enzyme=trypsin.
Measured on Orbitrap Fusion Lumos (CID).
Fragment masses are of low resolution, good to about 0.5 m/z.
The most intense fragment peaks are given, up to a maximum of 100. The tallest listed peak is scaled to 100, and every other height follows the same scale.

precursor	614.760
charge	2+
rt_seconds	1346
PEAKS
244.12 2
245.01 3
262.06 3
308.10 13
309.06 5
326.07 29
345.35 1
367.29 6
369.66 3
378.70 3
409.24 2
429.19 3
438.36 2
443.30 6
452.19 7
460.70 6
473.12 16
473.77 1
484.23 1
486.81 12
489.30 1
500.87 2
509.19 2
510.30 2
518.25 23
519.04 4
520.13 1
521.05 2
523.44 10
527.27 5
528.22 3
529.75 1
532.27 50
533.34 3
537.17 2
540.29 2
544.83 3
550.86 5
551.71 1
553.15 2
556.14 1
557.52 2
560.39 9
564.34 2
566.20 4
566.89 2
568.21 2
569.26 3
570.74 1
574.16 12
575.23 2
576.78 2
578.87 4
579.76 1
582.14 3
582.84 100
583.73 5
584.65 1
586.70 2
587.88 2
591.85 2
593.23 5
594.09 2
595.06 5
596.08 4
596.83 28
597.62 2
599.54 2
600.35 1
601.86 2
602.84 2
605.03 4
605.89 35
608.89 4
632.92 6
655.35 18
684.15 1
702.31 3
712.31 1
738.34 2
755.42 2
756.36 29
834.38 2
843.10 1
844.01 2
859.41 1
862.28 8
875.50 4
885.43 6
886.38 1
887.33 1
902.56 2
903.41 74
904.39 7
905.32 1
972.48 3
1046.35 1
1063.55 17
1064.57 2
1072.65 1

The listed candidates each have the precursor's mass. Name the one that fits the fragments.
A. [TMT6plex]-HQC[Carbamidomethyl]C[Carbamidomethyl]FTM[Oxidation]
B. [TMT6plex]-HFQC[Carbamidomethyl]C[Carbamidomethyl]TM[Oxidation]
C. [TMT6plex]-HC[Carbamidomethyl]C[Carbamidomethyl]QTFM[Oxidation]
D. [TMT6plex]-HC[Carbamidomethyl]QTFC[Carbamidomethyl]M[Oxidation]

D, which is [TMT6plex]-HC[Carbamidomethyl]QTFC[Carbamidomethyl]M[Oxidation]. How many b and y ions does each candidate match? 6 for A, 5 for B, 6 for C and 14 for D.

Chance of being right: 99%
Interpreted peaks:
| m/z | ion |
|---|---|
| 308.10 | y2-H2O |
| 326.07 | y2 |
| 367.29 | b1 |
| 473.12 | y3 |
| 509.19 | b2-H2O |
| 527.27 | b2 |
| 532.27 | b6²⁺ |
| 574.16 | y4 |
| 575.23 | y4 13C |
| 605.89 | precursor-H2O²⁺ |
| 655.35 | b3 |
| 702.31 | y5 |
| 756.36 | b4 |
| 862.28 | y6 |
| 885.43 | b5-H2O |
| 903.41 | b5 |
| 904.39 | b5 13C |
| 1063.55 | b6 |
| 1064.57 | b6 13C |